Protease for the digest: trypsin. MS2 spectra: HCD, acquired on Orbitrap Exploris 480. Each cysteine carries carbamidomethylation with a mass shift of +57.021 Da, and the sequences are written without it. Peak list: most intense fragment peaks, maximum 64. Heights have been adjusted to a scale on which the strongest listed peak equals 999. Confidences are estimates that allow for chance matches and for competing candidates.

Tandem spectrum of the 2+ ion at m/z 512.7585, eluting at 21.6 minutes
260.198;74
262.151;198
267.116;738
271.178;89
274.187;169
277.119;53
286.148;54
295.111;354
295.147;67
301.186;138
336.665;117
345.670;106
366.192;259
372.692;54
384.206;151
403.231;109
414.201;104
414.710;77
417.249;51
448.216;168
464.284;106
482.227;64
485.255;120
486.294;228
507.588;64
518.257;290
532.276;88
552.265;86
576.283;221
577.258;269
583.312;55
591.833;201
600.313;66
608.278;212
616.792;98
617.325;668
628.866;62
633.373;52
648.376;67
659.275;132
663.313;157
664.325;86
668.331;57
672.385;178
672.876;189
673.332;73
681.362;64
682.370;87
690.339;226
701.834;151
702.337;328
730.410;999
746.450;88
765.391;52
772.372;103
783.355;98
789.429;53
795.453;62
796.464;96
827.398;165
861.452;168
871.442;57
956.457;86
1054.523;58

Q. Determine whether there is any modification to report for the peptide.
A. No, nothing to report.

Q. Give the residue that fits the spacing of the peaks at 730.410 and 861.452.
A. Spacing 131.042 -> methionine (M), residue mass 131.040.

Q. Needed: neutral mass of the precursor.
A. The m/z less the proton mass (1.00728), all multiplied by 2, is 1023.502 Da.

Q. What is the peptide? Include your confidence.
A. YMIVDEVR, 99%

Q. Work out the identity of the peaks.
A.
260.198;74 ?
262.151;198 ?
267.116;738 a2
271.178;89 ?
274.187;169 y2
277.119;53 ?
286.148;54 ?
295.111;354 b2
295.147;67 ?
301.186;138 ?
336.665;117 ?
345.670;106 ?
366.192;259 ?
372.692;54 ?
384.206;151 ?
403.231;109 y3
414.201;104 ?
414.710;77 ?
417.249;51 ?
448.216;168 ?
464.284;106 ?
482.227;64 ?
485.255;120 ?
486.294;228 ?
507.588;64 ?
518.257;290 y4
532.276;88 ?
552.265;86 ?
576.283;221 ?
577.258;269 ?
583.312;55 ?
591.833;201 ?
600.313;66 ?
608.278;212 ?
616.792;98 ?
617.325;668 y5
628.866;62 ?
633.373;52 ?
648.376;67 ?
659.275;132 ?
663.313;157 ?
664.325;86 ?
668.331;57 ?
672.385;178 ?
672.876;189 ?
673.332;73 ?
681.362;64 ?
682.370;87 ?
690.339;226 ?
701.834;151 ?
702.337;328 ?
730.410;999 y6
746.450;88 ?
765.391;52 ?
772.372;103 ?
783.355;98 ?
789.429;53 ?
795.453;62 ?
796.464;96 ?
827.398;165 ?
861.452;168 y7
871.442;57 ?
956.457;86 ?
1054.523;58 ?
Probably co-isolated: MGIEFEHIEGESR [z=3] - 262.151 y2, 448.216 y4, 577.258 y5, 690.339 y6, 827.398 y7